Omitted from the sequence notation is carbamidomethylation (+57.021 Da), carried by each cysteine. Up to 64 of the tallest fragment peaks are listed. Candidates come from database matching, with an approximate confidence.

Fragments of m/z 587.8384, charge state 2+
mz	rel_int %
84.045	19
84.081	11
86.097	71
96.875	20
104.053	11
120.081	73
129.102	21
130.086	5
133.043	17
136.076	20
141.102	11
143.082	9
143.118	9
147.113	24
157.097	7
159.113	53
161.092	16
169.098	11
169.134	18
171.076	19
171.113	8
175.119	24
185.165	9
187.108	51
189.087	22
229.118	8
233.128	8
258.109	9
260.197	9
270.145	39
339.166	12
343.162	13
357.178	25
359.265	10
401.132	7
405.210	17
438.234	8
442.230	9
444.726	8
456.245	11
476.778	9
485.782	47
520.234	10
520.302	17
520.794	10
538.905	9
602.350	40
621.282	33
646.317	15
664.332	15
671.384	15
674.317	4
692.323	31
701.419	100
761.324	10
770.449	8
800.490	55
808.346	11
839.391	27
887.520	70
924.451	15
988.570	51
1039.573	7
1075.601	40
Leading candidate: VSTSVVNEVLK (0.99)
Elemental formula: C51H91N13O18
Calculated monoisotopic mass: 1173.6605 Da
Intensity explained: 61%
Bond coverage: 9 of 10
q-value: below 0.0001
Interpreted peaks: 147.113 = y1+; 260.197 = y2+; 359.265 = y3+; 602.350 = y5+; 701.419 = y6+; 800.490 = y7+; 887.520 = y8+; 988.570 = y9+; 1075.601 = y10+; 187.108 = b2+; 129.102 = y1-H2O+; 130.086 = y1-NH3+; 485.782 = y9-H2O++; 169.098 = b2-H2O+; 270.145 = b3-H2O+; 357.178 = b4-H2O+; 456.245 = b5-H2O+; 159.113 = a2+; 161.092 = internal ST-CO; 171.076 = internal ST-H2O; 189.087 = internal ST; 229.118 = internal EV; 343.162 = internal VNE; 442.230 = internal VVNE; 84.045 = Imm-E-H2O; 84.081 = Imm-K-NH3; 86.097 = Imm-L/I

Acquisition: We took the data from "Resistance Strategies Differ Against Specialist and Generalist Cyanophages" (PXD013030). Sample conditions: organism: Synechococcus; treatment: cyanophage infection. Proteins were cut into peptides with trypsin. Precursors were fragmented using HCD; instrument: Q Exactive.